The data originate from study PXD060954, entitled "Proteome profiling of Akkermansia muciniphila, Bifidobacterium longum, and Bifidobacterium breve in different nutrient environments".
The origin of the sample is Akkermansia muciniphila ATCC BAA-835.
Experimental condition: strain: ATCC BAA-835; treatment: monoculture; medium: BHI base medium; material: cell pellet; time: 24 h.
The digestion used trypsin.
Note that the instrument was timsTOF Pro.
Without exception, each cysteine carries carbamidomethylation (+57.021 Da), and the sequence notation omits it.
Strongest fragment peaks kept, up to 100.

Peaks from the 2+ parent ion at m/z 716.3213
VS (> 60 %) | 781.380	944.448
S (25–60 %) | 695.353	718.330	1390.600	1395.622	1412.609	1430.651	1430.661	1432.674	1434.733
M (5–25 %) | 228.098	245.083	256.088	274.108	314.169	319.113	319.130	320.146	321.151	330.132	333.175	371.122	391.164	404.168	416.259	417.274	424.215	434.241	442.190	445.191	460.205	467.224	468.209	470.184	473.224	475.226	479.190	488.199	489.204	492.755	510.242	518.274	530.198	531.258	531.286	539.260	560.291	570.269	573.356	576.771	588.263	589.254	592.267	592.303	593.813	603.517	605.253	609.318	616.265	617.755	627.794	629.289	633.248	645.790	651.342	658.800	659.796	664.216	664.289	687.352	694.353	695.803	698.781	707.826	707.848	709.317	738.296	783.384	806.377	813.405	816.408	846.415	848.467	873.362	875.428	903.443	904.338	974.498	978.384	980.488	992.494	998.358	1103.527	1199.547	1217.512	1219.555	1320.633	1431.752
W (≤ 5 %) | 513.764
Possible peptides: {"DVN[+0.9840]GTYSYDQIR": "95%"}
PTMs: deamidation on N3
Formula: C61H90N16O24
Calculated mass: 1430.6314 Da
Matched intensity: 24%
Backbone bonds with an ion: 7 of 11
Protein: beta-N-acetylhexosaminidase (Amuc_1924, B2UNM1)
Position in protein: 189-200
Observed mass: 1430.628 Da
Residues whose order the peaks leave open: V2-N3, G4-T5, Q10-R12
Fragment annotation: 330.132 -> b3; 416.259 -> y3; 460.205 -> a5; 470.184 -> b5-H2O; 488.199 -> b5; 531.286 -> y4; 633.248 -> b6-H2O; 658.800 -> y11++; 694.353 -> y5; 738.296 -> b7; 781.380 -> y6; 944.448 -> y7; 998.358 -> b9-H2O; 1199.547 -> y10-H2O